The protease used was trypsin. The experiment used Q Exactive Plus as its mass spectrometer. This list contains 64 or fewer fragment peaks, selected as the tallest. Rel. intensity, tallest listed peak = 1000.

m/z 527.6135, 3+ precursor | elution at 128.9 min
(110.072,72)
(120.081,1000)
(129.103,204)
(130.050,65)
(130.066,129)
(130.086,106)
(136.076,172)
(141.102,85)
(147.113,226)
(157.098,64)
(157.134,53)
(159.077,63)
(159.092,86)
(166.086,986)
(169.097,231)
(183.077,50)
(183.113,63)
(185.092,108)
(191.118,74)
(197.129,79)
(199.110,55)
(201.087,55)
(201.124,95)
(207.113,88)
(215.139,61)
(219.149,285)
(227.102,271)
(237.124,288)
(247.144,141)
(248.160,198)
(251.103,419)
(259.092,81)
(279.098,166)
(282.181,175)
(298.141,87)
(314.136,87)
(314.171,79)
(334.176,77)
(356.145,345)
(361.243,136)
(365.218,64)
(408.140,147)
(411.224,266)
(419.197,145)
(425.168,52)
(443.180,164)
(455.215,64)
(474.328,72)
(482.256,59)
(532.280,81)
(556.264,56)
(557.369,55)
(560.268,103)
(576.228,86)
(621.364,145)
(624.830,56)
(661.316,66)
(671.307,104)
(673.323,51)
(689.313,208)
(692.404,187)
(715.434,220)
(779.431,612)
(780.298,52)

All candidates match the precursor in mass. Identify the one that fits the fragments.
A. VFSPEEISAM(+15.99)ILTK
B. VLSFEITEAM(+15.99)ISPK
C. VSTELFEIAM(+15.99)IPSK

A
Matched b and y ions: 11 for A, 1 for B and 1 for C.

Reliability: 99%
Annotation:
147.113 → y1 +K
248.160 → y2 +T
361.243 → y3 +L
474.328 → y4 +I
621.364 → y5 +M(+15.99)
692.404 → y6 +A
779.431 → y7 +S
247.144 → b2 +VF
334.176 → b3 +S
560.268 → b5 +PE
689.313 → b6 +E
129.103 → y1-18
130.086 → y1-17
557.369 → y5-64
715.434 → y7-64
671.307 → b6-18
219.149 → a2
661.316 → a6
314.136 → internal-SPE
356.145 → internal-PEE
419.197 → internal-ISAM(+15.99)
443.180 → internal-SPEE
556.264 → internal-PEEIS
120.081 → immonium F